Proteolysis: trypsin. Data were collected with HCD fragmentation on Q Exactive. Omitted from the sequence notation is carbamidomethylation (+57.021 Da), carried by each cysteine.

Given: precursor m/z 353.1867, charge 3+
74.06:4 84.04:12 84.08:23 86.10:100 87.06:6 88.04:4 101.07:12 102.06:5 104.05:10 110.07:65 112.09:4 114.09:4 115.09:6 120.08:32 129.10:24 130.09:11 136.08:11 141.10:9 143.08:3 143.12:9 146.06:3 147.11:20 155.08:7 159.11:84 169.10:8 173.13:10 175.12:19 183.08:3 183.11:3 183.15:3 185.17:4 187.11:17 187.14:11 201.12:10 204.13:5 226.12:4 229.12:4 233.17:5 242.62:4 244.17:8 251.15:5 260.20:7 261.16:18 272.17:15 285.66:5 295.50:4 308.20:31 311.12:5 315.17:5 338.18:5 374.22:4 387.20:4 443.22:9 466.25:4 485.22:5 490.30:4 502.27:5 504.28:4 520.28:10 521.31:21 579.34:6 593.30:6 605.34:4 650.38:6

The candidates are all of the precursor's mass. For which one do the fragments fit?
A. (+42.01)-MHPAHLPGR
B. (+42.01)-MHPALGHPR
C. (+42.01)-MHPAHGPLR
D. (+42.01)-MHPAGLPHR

It's B: (+42.01)-MHPALGHPR. How many b and y ions does each candidate match? 5 for A, 7 for B, 5 for C and 5 for D.

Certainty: 85%
Matched peaks: 86.10 -> immonium L/I, 104.05 -> immonium M, 110.07 -> immonium H, 112.09 -> immonium R-NH3, 146.06 -> a1, 175.12 -> y1, 272.17 -> y2, 295.50 -> y8^3, 311.12 -> b2, 374.22 -> y7^2, 466.25 -> y4, 579.34 -> y5, 650.38 -> y6